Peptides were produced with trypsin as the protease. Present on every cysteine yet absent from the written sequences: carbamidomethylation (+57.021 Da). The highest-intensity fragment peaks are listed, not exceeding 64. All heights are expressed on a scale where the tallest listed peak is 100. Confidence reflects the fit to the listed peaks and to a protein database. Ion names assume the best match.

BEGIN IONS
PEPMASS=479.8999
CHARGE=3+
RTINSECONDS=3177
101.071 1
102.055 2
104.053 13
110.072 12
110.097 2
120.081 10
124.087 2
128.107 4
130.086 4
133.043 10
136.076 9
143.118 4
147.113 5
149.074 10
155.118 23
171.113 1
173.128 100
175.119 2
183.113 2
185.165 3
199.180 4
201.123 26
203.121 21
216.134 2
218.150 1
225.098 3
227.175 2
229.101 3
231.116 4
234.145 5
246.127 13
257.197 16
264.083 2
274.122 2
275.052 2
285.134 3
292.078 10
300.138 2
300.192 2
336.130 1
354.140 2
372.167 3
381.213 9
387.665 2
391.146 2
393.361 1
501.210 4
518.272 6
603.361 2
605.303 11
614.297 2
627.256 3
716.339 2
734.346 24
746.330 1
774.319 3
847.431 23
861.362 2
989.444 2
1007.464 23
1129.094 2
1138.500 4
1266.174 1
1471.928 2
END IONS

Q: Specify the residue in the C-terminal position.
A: It is lysine (K).

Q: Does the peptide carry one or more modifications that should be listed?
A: No, none to report.

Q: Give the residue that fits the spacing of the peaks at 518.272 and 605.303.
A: For a gap of 87.031, the match is serine (S), with residue mass 87.032.

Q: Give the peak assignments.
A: immonium E at 102.06 | immonium M at 104.05 | immonium H at 110.07 | immonium F at 120.08 | y1-NH3 at 130.09 | immonium C(cam) at 133.04 | y1 at 147.11 | a2 at 173.13 | b2-H2O at 183.11 | b2 at 201.12 | int VM-CO at 203.12 | y2-H2O at 216.13 | int SH at 225.10 | int VM at 231.12 | y2 at 234.15 | int CI-CO at 246.13 | int MC-CO at 264.08 | int CI at 274.12 | int HF at 285.13 | int MC at 292.08 | b3 at 300.19 | int ESH-H2O at 336.13 | int ESH at 354.14 | int SHF at 372.17 | y3 at 381.21 | int VMC at 391.15 | int ESHF at 501.21 | y4 at 518.27 | y5 at 605.30 | y6-H2O at 716.34 | y6 at 734.35 | y7 at 847.43 | y8-H2O at 989.44 | y8 at 1007.46 | y9 at 1138.50

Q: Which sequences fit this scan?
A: SLVMCIESHFSK, probability 99%